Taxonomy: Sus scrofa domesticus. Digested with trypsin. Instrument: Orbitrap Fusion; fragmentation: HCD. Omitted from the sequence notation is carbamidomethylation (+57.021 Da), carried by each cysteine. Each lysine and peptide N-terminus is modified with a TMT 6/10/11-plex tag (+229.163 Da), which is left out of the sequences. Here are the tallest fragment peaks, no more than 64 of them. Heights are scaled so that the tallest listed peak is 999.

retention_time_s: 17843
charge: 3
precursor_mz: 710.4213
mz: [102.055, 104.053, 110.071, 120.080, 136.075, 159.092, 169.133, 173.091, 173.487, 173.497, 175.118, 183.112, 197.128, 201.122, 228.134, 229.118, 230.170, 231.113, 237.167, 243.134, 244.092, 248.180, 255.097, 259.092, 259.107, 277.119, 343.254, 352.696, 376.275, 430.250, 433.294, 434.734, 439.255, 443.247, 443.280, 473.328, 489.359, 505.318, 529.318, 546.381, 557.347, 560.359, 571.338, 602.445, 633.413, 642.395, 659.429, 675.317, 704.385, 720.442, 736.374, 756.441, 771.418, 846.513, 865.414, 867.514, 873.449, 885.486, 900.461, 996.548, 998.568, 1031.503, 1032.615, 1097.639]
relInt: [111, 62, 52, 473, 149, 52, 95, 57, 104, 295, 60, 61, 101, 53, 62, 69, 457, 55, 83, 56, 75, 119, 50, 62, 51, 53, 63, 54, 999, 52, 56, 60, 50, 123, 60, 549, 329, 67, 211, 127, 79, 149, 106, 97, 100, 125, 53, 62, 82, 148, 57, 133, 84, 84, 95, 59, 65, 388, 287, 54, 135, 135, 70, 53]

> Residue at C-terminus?
K (lysine).

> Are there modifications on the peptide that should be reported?
Negative.

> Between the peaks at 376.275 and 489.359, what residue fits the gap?
Gap 113.084: leucine or isoleucine (L/I), residue mass 113.084.

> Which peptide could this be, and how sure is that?
EAVLNELVSVEDLLK (99%)

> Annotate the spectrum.
102.055 imm(E), 230.170 intact tag, 376.275 y1, 430.250 b2, 489.359 y2, 529.318 b3, 602.445 y3, 642.395 b4, 756.441 b5, 846.513 y5, 885.486 b6, 998.568 b7, 1032.615 y7, 1097.639 b8

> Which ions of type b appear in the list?
b2, b3, b4, b5, b6, b7 and b8.

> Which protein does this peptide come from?
Mitochondrial fission 1 protein (A0A8D1P3K3), residues 2 to 16.

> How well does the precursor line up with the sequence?
Calculated m/z: 710.4205; error: +1.1 ppm.

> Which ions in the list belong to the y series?
y1, y2, y3, y5 and y7.